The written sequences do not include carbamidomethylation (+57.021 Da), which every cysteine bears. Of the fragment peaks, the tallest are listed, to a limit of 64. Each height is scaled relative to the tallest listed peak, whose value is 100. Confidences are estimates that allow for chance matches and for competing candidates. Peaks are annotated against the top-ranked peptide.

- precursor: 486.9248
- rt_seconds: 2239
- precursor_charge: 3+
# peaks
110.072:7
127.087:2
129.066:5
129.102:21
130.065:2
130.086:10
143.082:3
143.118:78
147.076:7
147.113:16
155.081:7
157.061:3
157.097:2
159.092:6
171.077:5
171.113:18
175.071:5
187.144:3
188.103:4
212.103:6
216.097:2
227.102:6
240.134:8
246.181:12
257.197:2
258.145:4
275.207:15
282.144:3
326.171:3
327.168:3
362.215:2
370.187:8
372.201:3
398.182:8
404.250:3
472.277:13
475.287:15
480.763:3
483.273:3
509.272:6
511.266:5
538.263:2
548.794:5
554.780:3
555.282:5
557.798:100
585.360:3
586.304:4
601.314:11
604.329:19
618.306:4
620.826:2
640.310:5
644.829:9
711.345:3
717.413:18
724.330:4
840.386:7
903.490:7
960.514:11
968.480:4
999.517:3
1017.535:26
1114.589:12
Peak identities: internal PG-CO 127.087; y1-H2O 129.102; y1-NH3 130.086; a2 143.118; internal SS-CO 147.076; y1 147.113; internal PG 155.081; internal SS-H2O 157.061; W immonium 159.092; b2 171.113; internal SS 175.071; internal PGG 212.103; b3-H2O 240.134; y2-H2O 257.197; b3 258.145; y2 275.207; b4-H2O 327.168; internal PGGW 398.182; y3 404.250; y4 475.287; y8^2 480.763; y9^2 509.272; internal PGGWL 511.266; b7-H2O 538.263; y10-H2O^2 548.794; y10^2 557.798; y11^2 601.314; y5 604.329; internal PGGWLE 640.310; y12^2 644.829; y6 717.413; y7 903.490; y8 960.514; y9-H2O 999.517; y9 1017.535; y10 1114.589
Peptide: GLSSPGGWLEAEKK
Estimated confidence: 0.99
Other possibilities: none close
Observed mass: 1457.753 Da
Residues whose order the peaks leave open: G1-L2

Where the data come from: The sample was sourced from Homo sapiens. Fragmentation = HCD.